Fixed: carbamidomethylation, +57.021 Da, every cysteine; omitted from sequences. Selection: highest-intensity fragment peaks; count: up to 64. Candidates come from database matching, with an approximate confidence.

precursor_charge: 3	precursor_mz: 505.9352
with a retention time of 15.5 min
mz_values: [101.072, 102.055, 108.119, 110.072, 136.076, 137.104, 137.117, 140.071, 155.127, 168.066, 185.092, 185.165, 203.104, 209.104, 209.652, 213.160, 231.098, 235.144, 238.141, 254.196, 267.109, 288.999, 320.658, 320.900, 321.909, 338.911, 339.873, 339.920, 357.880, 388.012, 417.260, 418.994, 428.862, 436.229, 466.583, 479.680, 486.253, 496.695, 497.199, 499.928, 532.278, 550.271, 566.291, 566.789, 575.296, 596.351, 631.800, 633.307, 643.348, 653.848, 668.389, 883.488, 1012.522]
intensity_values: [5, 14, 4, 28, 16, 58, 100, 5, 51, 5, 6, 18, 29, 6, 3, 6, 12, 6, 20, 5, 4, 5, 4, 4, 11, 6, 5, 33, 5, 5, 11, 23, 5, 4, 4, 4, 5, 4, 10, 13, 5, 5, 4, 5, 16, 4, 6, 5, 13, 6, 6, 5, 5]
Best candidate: TEK(+8.01)HESQK(+8.01)DYVK(+8.01)
Assignment confidence: 99%
PTMs: a heavy SILAC label on K3, a heavy SILAC label on K8 and a heavy SILAC label on K12 | Calculated mass: 1514.7791 Da | Matched intensity: 56% | From protein: Src substrate cortactin (CTTN, Q14247)
Peak identities: Q immonium 101.07; E immonium 102.06; H immonium 110.07; Y immonium 136.08; y_1-H2O 137.12; y_1 155.13; a_2 203.10; b_2 231.10; y_2 254.20; y_3 417.26; b_4-H2O 486.25; parent-H2O+++ 499.93; y_4 532.28; b_9++ 550.27; y_9-H2O++ 566.29; y_9-NH3++ 566.79; y_9++ 575.30; b_10++ 631.80; b_5 633.31; y_10++ 643.35; y_5 668.39; y_7 883.49; y_8 1012.52

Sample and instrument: Conditions of this sample: organism: Homo sapiens; hepatitis C virus; strain: Huh7.5; material: cell lysate streptavidin pull-down; extract: biotinylated proteins, streptavidin enrichment, in-gel trypsin digest. The proteins had been digested by trypsin. Instrument used: Q Exactive. Fragmentation used: HCD.